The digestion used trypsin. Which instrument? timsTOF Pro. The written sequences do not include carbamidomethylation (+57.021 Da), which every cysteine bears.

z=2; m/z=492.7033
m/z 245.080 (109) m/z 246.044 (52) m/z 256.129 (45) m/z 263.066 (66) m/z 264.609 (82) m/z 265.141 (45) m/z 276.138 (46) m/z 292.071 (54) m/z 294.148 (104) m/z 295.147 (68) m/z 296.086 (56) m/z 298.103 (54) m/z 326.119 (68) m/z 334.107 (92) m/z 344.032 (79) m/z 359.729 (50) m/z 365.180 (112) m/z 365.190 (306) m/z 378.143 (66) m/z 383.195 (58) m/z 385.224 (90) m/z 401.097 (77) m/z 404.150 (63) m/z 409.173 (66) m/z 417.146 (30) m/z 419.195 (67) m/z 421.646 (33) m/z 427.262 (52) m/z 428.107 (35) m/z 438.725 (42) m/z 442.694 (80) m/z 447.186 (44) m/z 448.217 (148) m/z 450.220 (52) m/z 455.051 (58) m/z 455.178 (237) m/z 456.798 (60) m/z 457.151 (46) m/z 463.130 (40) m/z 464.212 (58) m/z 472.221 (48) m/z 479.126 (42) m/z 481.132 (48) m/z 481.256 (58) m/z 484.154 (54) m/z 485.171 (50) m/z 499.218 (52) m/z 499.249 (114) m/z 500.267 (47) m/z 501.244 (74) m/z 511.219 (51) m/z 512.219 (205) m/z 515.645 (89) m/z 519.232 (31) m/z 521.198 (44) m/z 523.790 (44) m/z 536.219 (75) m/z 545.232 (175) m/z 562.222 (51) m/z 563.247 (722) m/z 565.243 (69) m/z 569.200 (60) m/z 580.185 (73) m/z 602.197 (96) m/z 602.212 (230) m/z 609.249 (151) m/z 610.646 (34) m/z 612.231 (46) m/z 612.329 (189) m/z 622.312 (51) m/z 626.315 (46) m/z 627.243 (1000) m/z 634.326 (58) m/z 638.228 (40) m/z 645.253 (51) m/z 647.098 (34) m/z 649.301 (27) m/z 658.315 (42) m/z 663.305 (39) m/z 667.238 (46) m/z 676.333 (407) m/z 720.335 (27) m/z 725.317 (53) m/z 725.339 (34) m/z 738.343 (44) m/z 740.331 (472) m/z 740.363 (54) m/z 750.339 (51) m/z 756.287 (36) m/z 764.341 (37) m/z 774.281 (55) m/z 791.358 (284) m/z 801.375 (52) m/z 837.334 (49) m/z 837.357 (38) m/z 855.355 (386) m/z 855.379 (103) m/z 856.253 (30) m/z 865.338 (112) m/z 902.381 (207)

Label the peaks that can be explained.
294.148 y2; 365.190 y3; 512.219 y4; 627.243 y5; 740.331 y6; 855.355 y7; 245.080 b2; 276.138 y2-H2O; 563.247 y5-CH4SO; 609.249 y5-H2O; 676.333 y6-CH4SO; 791.358 y7-CH4SO; 837.357 y7-H2O; 455.178 b4-H2O; 602.212 b5-H2O; 334.107 int. DM[Oxidation]A

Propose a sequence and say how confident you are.
EDIDM[Oxidation]AM[Oxidation]K
Assignment confidence: very high

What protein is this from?
Hydroxyacyl-coenzyme A dehydrogenase, mitochondrial (HADH, F1N338), residues 242 to 249.